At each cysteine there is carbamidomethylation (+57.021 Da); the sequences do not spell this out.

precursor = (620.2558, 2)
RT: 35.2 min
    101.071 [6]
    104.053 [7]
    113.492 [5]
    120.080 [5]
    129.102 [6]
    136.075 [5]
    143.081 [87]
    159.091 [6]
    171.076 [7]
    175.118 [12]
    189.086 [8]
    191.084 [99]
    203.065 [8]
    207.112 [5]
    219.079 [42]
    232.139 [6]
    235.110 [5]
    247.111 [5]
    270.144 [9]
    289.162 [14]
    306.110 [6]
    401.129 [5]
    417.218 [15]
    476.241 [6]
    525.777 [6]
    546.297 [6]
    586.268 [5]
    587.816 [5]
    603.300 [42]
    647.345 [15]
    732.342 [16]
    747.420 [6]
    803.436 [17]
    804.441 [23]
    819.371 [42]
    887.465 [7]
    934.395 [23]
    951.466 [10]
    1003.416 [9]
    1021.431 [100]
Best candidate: SMSDSEWQNR
Reliability: 99%
Also possible: none in contention
Precursor mass error: -1.3 ppm; Explained intensity: 64%; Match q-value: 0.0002; Measured neutral mass: 1238.497 Da
Peaks accounted for: 1021.431 -> y8, 191.084 -> a2, 603.300 -> y4, 219.079 -> b2, 819.371 -> y6, 934.395 -> y7, 732.342 -> y5, 417.218 -> y3, 289.162 -> y2, 175.118 -> y1, 1003.416 -> y8-H2O, 203.065 -> internal SD, 104.053 -> immonium M, 159.091 -> immonium W, 101.071 -> immonium Q, 306.110 -> b3, 586.268 -> y4-NH3

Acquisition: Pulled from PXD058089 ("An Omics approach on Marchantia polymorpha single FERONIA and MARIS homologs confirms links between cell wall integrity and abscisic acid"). Origin (species): Marchantia polymorpha. The sample: run type: fraction series; material: thallus with rhizoids; pooled conditions: Tak-1, Tak-2, Mpfer-1, Mpmri-1; extract: strong cation exchange fractionation; fraction: SCX fraction 6. Proteins were digested with trypsin. Instrument: Q Exactive Plus; fragmentation: HCD.